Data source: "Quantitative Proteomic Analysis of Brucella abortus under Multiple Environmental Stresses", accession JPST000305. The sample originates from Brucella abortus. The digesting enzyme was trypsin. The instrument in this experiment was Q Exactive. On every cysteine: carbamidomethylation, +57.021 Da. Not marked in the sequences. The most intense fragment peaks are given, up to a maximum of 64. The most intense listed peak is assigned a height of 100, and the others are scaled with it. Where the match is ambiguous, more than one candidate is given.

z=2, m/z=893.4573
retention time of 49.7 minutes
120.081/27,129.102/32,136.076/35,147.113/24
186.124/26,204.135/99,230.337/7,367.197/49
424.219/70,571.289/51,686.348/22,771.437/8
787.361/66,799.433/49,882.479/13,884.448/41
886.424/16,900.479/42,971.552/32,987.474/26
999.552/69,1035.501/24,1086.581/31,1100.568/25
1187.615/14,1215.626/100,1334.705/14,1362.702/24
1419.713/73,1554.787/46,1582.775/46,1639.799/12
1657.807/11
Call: AREETVLTVSEFGYGK - 99%
Mods: none | Molecular formula: C79H124N20O27 | Calculated mass: 1784.8945 Da | Precursor error: +3.1 ppm | Bonds covered: 10 of 15 | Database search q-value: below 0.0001 | From protein: DNA gyrase subunit A (gyrA, Q57D40) | Species: Brucella abortus | Neutral mass: 1784.900 Da | Residues whose order the peaks leave open: A1-V6
Fragment assignments:
- b11, 1215.626
- y2, 204.135
- b13, 1419.713
- y4, 424.219
- b9, 999.552
- y7, 787.361
- y5, 571.289
- y3, 367.197
- b7, 799.433
- b14, 1582.775
- a14, 1554.787
- b8, 900.479
- p-H2O²⁺, 884.448
- imm. Y, 136.076
- a9, 971.552
- y1-H2O, 129.102
- b10, 1086.581
- imm. F, 120.081
- y9, 987.474
- y2-H2O, 186.124
- y10, 1100.568
- b12, 1362.702
- y1, 147.113
- b6, 686.348
- y8, 886.424
- a12, 1334.705
- b8-H2O, 882.479
- b15, 1639.799
- a7, 771.437